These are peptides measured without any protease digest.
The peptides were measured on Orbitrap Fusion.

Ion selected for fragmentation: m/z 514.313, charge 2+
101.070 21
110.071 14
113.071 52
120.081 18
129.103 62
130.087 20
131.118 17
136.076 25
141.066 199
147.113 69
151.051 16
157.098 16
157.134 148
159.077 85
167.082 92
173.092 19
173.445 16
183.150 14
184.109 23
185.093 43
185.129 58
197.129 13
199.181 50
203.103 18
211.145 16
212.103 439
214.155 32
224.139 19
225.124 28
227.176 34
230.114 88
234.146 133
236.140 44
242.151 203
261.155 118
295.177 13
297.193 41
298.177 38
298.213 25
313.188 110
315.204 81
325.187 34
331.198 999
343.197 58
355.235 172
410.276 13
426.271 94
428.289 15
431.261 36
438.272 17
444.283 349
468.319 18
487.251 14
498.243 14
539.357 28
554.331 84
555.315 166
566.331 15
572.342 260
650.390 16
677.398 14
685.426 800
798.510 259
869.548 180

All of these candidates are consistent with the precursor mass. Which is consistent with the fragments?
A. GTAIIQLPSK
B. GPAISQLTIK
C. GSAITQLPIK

Option: A; peptide: GTAIIQLPSK. The number of matched b and y ions is 11 for A, 1 for B and 1 for C.

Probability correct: 0.99
Explained peaks:
m/z 331.198: y_3
m/z 685.426: y_6
m/z 212.103: b_3-H2O
m/z 444.283: y_4
m/z 572.342: y_5
m/z 798.510: y_7
m/z 242.151: int. IQ
m/z 141.066: b_2-H2O
m/z 869.548: y_8
m/z 355.235: int. IIQ
m/z 555.315: y_5-NH3
m/z 157.134: int. AI-CO
m/z 234.146: y_2
m/z 313.188: y_3-H2O
m/z 426.271: y_4-H2O
m/z 167.082: int. PS-H2O
m/z 230.114: b_3
m/z 159.077: b_2
m/z 554.331: y_5-H2O
m/z 315.204: a_4
m/z 147.113: y_1
m/z 129.103: y_1-H2O
m/z 185.129: int. AI
m/z 343.197: b_4
m/z 199.181: int. II-CO
m/z 185.093: int. PS
m/z 298.177: int. LPS
m/z 325.187: b_4-H2O
m/z 227.176: int. II
m/z 214.155: int. IQ-CO
m/z 298.213: int. AII
m/z 101.070: immonium Q
m/z 130.087: y_1-NH3
m/z 173.092: int. TA
m/z 468.319: int. IIQL
m/z 438.272: b_5-H2O
m/z 211.145: int. LP
m/z 157.098: int. PS-CO
m/z 566.331: b_6-H2O
m/z 183.150: int. LP-CO